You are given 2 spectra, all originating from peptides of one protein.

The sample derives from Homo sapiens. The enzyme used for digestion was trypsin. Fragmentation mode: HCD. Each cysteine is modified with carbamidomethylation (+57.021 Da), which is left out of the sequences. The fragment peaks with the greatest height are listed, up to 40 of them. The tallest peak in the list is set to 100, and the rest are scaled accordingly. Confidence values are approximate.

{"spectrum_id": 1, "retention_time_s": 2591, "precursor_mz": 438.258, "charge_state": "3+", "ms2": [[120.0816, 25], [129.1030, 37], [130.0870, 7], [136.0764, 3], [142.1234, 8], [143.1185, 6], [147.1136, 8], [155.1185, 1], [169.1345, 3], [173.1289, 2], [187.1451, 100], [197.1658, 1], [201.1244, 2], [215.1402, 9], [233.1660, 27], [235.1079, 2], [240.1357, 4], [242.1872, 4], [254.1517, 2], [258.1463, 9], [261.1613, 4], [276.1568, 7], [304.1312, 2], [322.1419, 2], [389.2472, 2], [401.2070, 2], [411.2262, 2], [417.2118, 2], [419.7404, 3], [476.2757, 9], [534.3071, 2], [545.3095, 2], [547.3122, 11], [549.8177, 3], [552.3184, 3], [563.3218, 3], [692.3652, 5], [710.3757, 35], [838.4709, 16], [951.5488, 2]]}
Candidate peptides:
  TIFLKYASIEK (prob. 99%)
Peak identities:
a2: 187.1451
y1-18: 129.1030
y6: 710.3757
int. IF-28: 233.1660
Imm-F: 120.0816
y7: 838.4709
y5: 547.3122
y2-18: 258.1463
y4: 476.2757
b2: 215.1402
y1: 147.1136
y2: 276.1568
y1-17: 130.0870
y6-18: 692.3652
int. LK: 242.1872
int. IF: 261.1613
Imm-Y: 136.0764
y9^2+: 549.8177
int. FLKY: 552.3184
y7^2+: 419.7404
int. YAS-18: 304.1312
y7-17^2+: 411.2262
int. SI-28: 173.1289
y8: 951.5488
int. YAS: 322.1419
int. YA: 235.1079
int. ASIE: 401.2070
int. SI: 201.1244

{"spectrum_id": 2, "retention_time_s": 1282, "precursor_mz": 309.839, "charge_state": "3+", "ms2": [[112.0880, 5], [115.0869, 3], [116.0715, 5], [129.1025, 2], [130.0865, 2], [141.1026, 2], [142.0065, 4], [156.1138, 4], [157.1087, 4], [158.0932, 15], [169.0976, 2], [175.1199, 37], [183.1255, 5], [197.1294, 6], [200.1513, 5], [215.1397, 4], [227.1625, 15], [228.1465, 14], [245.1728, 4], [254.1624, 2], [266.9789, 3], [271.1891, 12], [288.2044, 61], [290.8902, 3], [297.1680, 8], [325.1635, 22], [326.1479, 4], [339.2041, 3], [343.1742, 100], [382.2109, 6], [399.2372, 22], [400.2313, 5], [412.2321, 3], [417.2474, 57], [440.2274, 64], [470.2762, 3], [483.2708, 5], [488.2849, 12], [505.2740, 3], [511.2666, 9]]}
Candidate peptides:
  RADPAELR (prob. 99%)
Peak identities:
b3: 343.1742
b4: 440.2274
y2: 288.2044
y3: 417.2474
y1: 175.1199
y3-18: 399.2372
b3-18: 325.1635
y1-17: 158.0932
b2: 228.1465
y4: 488.2849
b5: 511.2666
a5: 483.2708
Imm-R-17: 112.0880
a2: 200.1513
b3-17: 326.1479
y1-18: 157.1087
a4: 412.2321
y4-18: 470.2762
int. PA: 169.0976
int. PA-28: 141.1026

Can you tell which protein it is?
Electrogenic aspartate/glutamate antiporter SLC25A13, mitochondrial (SLC25A13, Q9UJS0).

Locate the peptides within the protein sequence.
RADPAELR (11-18), TIFLKYASIEK (19-29).

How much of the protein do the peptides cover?
3% coverage, from 19 of 675 residues.